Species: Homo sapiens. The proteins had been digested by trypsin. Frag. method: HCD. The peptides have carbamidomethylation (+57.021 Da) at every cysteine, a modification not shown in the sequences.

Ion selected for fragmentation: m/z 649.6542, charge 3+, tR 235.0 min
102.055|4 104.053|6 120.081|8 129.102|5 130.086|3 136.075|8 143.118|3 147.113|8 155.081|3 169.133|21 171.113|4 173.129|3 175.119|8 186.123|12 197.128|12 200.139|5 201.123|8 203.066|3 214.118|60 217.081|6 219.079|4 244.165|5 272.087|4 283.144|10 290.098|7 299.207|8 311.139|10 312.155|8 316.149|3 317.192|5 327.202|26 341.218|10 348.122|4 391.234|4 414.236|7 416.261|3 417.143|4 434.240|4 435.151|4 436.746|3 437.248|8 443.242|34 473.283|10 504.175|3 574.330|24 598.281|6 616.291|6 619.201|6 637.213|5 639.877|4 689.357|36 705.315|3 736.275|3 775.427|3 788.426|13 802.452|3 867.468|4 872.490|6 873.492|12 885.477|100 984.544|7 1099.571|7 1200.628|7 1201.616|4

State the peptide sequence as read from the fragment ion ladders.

Precursor (3+) at m/z 649.6542: neutral mass 1945.941 Da.

Stepping through the y ions from the C-terminus, beginning from water plus a proton (19.018):
y1 175.119: +156.101 = R
y3 317.192: +142.073 = possibly A + A
y4 416.261: +99.069 = V
y5 473.283: +57.022 = G
y6 574.330: +101.047 = T
y7 689.357: +115.027 = D
y8 788.426: +99.069 = V
y9 885.477: +97.051 = P
y10 984.544: +99.067 = V
y11 1099.571: +115.027 = D
y12 1200.628: +101.057 = T
Delta (MH+ - last y): 746.32 = a gap that this step does not resolve

b fragments, read from the N-terminus, starting with one proton (1.007):
b2 214.118: +213.111 = a gap that could be G + R, or N + V
b3 327.202: +113.084 = L/I
b4 414.236: +87.034 = S
b6 616.291: +202.055 = a gap that could be D + S

Between the cleavages of b 616.291 and y 1200.628, by the precursor mass: 131.04 = M

These steps get as far as [gap 213.111]LS[gap 202.055]MTDVPVDTGV[gap 142.073]R, leaving the gaps open. Leu and Ile weigh the same, so both are written L.

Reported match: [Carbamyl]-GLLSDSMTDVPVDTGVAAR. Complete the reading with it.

[Carbamyl]-GL weighs 213.111, for the gap of 213.111.
DS weighs 202.059, for the gap of 202.055.
AA weighs 142.074, for the gap of 142.073.
The peptide's calculated mass is 1945.942 Da.

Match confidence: secure
Labelled peaks:
- imm M, 104.053
- internal-VA-28, 143.118
- internal-VP-28, 169.133
- internal-VA, 171.113
- internal-LS-28, 173.129
- y1, 175.119
- a2, 186.123
- internal-VP, 197.128
- internal-LS, 201.123
- internal-SD, 203.066
- b2, 214.118
- internal-TD, 217.081
- internal-SM, 219.079
- internal-SDS-18, 272.087
- internal-SDS, 290.098
- a3, 299.207
- internal-DVP, 312.155
- internal-LSD, 316.149
- y3, 317.192
- b3, 327.202
- internal-MTD, 348.122
- b4, 414.236
- y4, 416.261
- y9-18^2+, 434.240
- internal-DSMT, 435.151
- y9^2+, 443.242
- y5, 473.283
- y6, 574.330
- b6-18, 598.281
- b6, 616.291
- y7, 689.357
- y8, 788.426
- y9-18, 867.468
- y9, 885.477
- y10, 984.544
- y11, 1099.571
- y12, 1200.628